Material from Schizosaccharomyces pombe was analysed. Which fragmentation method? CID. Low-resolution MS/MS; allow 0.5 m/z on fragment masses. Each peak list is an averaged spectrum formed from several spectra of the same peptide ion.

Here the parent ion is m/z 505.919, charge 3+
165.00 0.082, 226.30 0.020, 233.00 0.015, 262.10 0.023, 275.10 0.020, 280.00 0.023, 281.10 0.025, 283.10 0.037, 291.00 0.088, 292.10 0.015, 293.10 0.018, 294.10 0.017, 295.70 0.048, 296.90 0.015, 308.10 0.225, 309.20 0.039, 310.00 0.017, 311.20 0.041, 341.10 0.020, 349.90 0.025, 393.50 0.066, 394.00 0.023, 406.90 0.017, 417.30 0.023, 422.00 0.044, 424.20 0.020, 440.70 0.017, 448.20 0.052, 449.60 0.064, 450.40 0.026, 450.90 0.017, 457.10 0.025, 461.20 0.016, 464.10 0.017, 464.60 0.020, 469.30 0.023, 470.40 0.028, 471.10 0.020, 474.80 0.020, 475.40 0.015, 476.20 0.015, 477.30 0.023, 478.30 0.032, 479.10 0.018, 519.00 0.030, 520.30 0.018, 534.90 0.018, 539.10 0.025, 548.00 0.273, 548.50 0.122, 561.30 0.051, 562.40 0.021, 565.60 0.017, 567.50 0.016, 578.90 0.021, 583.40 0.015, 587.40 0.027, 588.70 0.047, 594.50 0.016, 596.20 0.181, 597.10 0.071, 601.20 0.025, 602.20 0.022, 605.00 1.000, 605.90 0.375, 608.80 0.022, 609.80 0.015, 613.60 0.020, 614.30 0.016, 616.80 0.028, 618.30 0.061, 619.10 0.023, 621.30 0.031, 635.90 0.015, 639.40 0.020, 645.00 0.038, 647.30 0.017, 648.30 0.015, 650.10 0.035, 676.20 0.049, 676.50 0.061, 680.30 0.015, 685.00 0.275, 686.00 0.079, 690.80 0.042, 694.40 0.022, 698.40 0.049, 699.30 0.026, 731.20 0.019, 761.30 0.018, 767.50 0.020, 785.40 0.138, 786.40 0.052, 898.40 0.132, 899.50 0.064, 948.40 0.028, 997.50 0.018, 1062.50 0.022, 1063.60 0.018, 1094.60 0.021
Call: FC[Carbamidomethyl]NPVISHLWDK
Confidence in the match: 99%
Other candidates: none close
Modified residues: carbamidomethylation on C2
Molecular formula: C70H102N18O18S
Calculated monoisotopic mass: 1514.7340 Da
Share of listed intensity explained: 50%
Protein's organism: Schizosaccharomyces pombe
Matched peaks:
262.10 y2
448.20 y3
561.30 y4
698.40 y5
785.40 y6
898.40 y7
1094.60 y9
548.00 y9++
605.00 y10++
685.00 y11++
308.10 b2
618.30 b5
478.30 b8++
601.20 b5-NH3
596.20 y10-H2O++ or y10-NH3++
562.40 y4 13C
699.30 y5 13C
786.40 y6 13C
899.50 y7 13C